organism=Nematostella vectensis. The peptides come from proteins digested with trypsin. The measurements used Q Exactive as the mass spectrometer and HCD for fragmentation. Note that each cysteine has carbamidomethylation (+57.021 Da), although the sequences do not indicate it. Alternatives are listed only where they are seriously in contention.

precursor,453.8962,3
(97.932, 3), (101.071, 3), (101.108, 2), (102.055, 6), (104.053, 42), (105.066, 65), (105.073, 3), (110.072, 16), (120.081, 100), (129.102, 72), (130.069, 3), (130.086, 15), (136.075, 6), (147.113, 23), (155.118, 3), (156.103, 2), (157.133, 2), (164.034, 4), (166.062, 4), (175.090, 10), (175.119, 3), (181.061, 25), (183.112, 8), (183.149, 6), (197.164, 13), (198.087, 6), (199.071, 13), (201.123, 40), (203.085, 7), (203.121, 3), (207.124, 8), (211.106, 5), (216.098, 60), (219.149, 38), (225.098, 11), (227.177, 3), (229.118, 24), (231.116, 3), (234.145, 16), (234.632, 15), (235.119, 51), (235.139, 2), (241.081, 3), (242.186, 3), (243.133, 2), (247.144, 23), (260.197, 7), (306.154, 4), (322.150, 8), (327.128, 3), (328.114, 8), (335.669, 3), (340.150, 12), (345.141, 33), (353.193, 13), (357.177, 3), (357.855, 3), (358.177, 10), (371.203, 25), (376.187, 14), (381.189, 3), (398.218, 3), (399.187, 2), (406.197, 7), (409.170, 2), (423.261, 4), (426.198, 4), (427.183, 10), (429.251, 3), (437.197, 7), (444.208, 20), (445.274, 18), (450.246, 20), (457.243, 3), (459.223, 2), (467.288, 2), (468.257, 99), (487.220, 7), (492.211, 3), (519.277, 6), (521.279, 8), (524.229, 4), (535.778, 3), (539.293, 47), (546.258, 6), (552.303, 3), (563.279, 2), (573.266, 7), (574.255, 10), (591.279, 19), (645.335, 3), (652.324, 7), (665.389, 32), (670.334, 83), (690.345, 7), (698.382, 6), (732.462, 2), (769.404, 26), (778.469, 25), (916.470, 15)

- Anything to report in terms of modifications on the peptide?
  No, none.

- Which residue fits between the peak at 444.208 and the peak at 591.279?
  Gap of 147.071 observed, consistent with residue mass 147.068 for phenylalanine (F).

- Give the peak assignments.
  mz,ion
101.071,imm Q
101.108,imm K
102.055,imm E
104.053,imm M
110.072,imm H
120.081,imm F
129.102,y1-H2O
130.086,y1-NH3
147.113,y1
175.090,int(MA-CO)
198.087,b2-H2O
199.071,b2-NH3
201.123,int(EV-CO)
203.085,int(MA)
203.121,int(VM-CO)
207.124,int(PH-CO)
211.106,int(EV-H2O)
216.098,b2
219.149,int(VF-CO)
225.098,int(HS)
229.118,int(EV)
231.116,int(VM)
234.145,y2
234.632,y4^2+
235.119,int(PH)
247.144,int(VF)
306.154,int(APH)
322.150,int(PHS)
327.128,b3-H2O
328.114,b3-NH3
335.669,y6^2+
345.141,b3
353.193,y3-H2O
357.177,int(QEV)
358.177,int(EVF-H2O)
371.203,y3
376.187,int(EVF)
426.198,b4-H2O
427.183,b4-NH3
437.197,int(MAPH)
444.208,b4
450.246,y4-H2O
468.257,y4
521.279,y5-H2O
539.293,y5
563.279,a5
573.266,b5-H2O
574.255,b5-NH3
591.279,b5
652.324,y6-H2O
670.334,y6
690.345,b6
769.404,y7
916.470,y8

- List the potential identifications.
  SQEVFVMAPHSK [very strong]

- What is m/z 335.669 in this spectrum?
  At m/z 335.669 the ion is y6^2+, which denotes the last 6 residues (MAPHSK), charge 2+.